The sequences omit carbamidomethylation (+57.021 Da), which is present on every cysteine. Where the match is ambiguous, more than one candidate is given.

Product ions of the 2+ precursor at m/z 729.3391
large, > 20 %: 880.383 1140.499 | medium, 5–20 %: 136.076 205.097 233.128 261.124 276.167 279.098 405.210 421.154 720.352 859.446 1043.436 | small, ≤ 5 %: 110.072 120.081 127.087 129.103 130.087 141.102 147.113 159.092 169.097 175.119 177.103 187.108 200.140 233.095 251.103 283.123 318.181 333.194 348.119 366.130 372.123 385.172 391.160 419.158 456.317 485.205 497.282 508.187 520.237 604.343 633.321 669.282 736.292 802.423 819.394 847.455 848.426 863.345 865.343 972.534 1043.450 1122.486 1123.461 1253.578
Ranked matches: {"FGIPYCSIDETR": 0.99}
Theoretical neutral mass: 1456.6657 Da; Protein match: DEAD/DEAH box helicase family protein (HWQ14_10605, A0A7H8UE78); Observed mass: 1456.664 Da; Order taken from the database: F1-G2
Fragment annotation: imm F at 120.081, imm Y at 136.076, y1+ at 175.119, a2+ at 177.103, b2+ at 205.097, internal-PY-CO at 233.128, internal-PY at 261.124, y2+ at 276.167, b3+ at 318.181, y3+ at 405.210, internal-PYC at 421.154, internal-PYCS at 508.187, y4+ at 520.237, y5+ at 633.321, y6+ at 720.352, internal-PYCSID at 736.292, y7+ at 880.383, y8+ at 1043.450, y9-H2O+ at 1122.486, y9+ at 1140.499, y10+ at 1253.578

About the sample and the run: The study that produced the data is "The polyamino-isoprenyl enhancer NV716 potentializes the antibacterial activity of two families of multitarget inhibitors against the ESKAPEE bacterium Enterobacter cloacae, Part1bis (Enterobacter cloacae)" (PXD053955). Source organism: Enterobacter cloacae. Sample conditions: strain: ATCC 23355; material: cell lysate; extract: streptavidin enrichment of click-labelled proteins. Protein cleavage by trypsin. MS used: Q Exactive Plus. The peak lists were processed by MaxQuant, which moves fragments of known charge to their 1+ m/z.